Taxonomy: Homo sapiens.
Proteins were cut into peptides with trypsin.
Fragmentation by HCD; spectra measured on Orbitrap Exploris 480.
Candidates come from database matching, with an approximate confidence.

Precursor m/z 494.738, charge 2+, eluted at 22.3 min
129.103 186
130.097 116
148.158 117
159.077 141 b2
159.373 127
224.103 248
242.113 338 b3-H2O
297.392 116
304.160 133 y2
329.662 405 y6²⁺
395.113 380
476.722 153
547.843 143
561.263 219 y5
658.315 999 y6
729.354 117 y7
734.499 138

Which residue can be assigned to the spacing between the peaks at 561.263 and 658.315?
The difference is 97.052, which corresponds to proline (P), residue mass 97.053.

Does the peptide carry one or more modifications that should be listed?
The answer is no.

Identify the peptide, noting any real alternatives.
  ASTAPGAEER	99%